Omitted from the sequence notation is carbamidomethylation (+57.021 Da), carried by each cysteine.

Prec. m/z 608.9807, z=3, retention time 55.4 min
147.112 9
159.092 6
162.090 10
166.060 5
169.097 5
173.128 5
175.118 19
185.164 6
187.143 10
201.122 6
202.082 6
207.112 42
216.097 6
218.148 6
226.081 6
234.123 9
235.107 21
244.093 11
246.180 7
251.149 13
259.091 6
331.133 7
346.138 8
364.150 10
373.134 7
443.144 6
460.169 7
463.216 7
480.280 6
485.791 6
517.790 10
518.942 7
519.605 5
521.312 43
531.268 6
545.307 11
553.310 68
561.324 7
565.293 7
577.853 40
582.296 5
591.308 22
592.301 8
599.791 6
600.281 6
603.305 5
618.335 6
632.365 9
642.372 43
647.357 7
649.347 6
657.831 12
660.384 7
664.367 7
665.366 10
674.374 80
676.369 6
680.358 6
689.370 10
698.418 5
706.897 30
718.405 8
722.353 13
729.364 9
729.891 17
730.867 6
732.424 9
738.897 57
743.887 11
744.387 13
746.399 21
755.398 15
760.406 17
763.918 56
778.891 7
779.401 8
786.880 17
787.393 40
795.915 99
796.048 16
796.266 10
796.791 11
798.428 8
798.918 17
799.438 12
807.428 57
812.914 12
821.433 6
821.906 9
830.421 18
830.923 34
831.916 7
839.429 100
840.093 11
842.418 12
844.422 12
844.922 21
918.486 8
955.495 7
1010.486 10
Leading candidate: FSNEEIAM(+15.99)ATVTALRR - very likely, 90%
Explained intensity: 54%; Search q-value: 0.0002; Residues whose order the peaks leave open: E5-I6, M8-R15
Peak annotations:
  175.118 y1+
  517.790 y9++
  553.310 y10++
  674.374 y12++
  738.897 y13++
  795.915 y14++
  839.429 y15++
  235.107 b2+
  485.791 y9-CH4SO++
  521.312 y10-CH4SO++
  642.372 y12-CH4SO++
  665.366 y12-H2O++
  706.897 y13-CH4SO++
  729.891 y13-H2O++
  763.918 y14-CH4SO++
  787.393 y14-NH3++
  807.428 y15-CH4SO++
  830.421 y15-H2O++
  830.923 y15-NH3++
  207.112 a2+
  603.305 prec-NH3+++
  373.134 int. NEE
  460.169 int. SNEE

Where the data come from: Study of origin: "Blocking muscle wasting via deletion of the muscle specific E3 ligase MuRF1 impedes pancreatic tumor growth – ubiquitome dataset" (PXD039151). Taxonomy: Mus musculus. Digestion enzyme: trypsin. Instrument used: Orbitrap Fusion Lumos. Fragmentation used: HCD.